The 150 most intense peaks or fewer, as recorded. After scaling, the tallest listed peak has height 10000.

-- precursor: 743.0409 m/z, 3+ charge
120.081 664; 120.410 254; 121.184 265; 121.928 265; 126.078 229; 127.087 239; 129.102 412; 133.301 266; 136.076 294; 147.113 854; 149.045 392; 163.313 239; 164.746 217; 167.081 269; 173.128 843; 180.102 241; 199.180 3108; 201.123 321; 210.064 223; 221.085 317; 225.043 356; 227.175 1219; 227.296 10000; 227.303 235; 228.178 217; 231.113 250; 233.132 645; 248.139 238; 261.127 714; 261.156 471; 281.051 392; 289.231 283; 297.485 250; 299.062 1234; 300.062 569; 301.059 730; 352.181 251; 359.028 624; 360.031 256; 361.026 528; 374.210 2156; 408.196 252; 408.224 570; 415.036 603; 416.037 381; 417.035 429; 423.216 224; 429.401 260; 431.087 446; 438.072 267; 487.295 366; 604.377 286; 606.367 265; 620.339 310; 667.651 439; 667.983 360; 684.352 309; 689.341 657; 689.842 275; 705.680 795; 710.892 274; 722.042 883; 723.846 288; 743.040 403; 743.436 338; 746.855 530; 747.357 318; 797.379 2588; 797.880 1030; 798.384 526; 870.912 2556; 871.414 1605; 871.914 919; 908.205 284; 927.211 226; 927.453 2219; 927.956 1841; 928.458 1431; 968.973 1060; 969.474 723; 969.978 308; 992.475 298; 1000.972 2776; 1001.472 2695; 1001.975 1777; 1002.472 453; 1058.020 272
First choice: IIM[Oxidation]LFTDGGEERAQEIFNK
Confidence: 99%
Modified residues: oxidation on M3
Calculated monoisotopic mass: 2226.0991 Da
Mass error: +0.8 ppm
Cleavages seen: 9 of 18
From protein: Voltage-dependent calcium channel subunit alpha-2/delta-1 (CACNA2D1, P54289)
Location: 357-375
Measured neutral mass: 2226.101 Da
Residues the ladder does not order: G8-I16
Peak assignments: 199.18 is a2, 1000.97 is y17++, 1001.47 is y17++ iso1, 797.38 is y14++, 870.91 is y15++, 927.45 is y16++, 374.21 is b3, 927.96 is y16++ iso1, 1001.98 is y17++ iso2, 871.41 is y15++ iso1, 928.46 is y16++ iso2, 227.18 is b2, 968.97 is y17-CH4SO++, 797.88 is y14++ iso1, 871.91 is y15++ iso2, 147.11 is y1, 969.47 is y17-CH4SO++ iso1, 261.13 is IM[Oxidation] internal, 120.08 is immonium F, 689.34 is y12++, 233.13 is IM[Oxidation]-CO internal, 408.22 is y3, 746.86 is y13++, 798.38 is y14++ iso2, 261.16 is y2, 1002.47 is y17++ iso3, 667.65 is y17+++, 129.10 is y1-H2O, 743.04 is precursor+++, 487.30 is b4, 667.98 is y17+++ iso1, 747.36 is y13++ iso1, 969.98 is y17-CH4SO++ iso2, 689.84 is y12++ iso1, 408.20 is M[Oxidation]LF internal, 228.18 is b2 iso1

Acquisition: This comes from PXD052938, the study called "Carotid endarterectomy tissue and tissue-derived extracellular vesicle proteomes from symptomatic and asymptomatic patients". Biological source: Homo sapiens. The sample was digested using trypsin. MS instrument: Orbitrap Exploris 480 | fragmentation: HCD.